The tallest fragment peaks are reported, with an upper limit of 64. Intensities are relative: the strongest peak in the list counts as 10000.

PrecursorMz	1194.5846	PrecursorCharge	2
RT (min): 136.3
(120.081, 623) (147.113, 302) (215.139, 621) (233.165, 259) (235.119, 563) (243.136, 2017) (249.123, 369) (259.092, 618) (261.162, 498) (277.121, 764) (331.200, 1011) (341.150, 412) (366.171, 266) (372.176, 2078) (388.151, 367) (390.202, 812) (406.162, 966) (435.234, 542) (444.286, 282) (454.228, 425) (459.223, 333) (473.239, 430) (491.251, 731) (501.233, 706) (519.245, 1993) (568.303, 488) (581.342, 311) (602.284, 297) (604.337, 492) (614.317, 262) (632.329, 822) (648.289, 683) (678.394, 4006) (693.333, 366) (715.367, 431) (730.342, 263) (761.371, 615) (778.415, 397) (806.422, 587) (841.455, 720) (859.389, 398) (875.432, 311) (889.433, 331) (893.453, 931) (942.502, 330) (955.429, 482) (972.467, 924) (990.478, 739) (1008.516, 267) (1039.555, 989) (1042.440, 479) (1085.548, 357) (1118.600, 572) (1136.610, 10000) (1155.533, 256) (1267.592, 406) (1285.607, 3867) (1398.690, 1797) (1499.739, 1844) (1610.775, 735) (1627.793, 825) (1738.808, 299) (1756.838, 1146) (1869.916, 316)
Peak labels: 147.113 = y1 +K | 331.200 = y3 +SP | 444.286 = y4 +L | 581.342 = y5 +H | 678.394 = y6 +P | 841.455 = y7 +Y | 942.502 = y8 +T | 1039.555 = y9 +P | 1136.610 = y10 +P | 1285.607 = y11 +C(mmts) | 1398.690 = y12 +L | 1499.739 = y13 +T | 1627.793 = y14 +Q | 1756.838 = y15 +E | 1869.916 = y16 +L | 243.136 = b2 +IE | 372.176 = b3 +E | 519.245 = b4 +F | 632.329 = b5 +L | 761.371 = b6 +E | 889.433 = b7 +Q | 990.478 = b8 +T | 1118.600 = y10-H2O | 1267.592 = y11-H2O | 1610.775 = y14-NH3 | 501.233 = b4-H2O | 614.317 = b5-H2O | 972.467 = b8-H2O | 1085.548 = b9-H2O | 215.139 = a2 | 491.251 = a4 | 604.337 = a5 | 233.165 = int. FL-CO | 235.119 = int. PH | 249.123 = int. EF-CO | 259.092 = int. EE | 261.162 = int. FL | 277.121 = int. EF | 388.151 = int. EEF-H2O | 390.202 = int. EFL | 406.162 = int. EEF | 435.234 = int. PHLS | 459.223 = int. PPTY | 693.333 = int. PPTYPH | 120.081 = immonium F
Putative peptide: IEEFLEQTLC(mmts)PPTYPHLSPK
Posterior probability: 99%
Mods: methylthio (MMTS) blocking on C10
Molecular formula: C109H166N24O32S2
Calculated monoisotopic mass: 2387.1541 Da
Mass error: +0.2 ppm
Matched intensity: 86%
Observed mass: 2387.155 Da
Residues whose order the peaks leave open: I1-E2, S18-P19

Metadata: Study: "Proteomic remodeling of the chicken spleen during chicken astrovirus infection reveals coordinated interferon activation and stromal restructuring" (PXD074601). Material from Gallus gallus was analysed. Sample conditions: strain: specific-pathogen-free White Leghorn; material: spleen; time: 4 days post-infection. Proteolysis was carried out with trypsin. MS used: Q Exactive.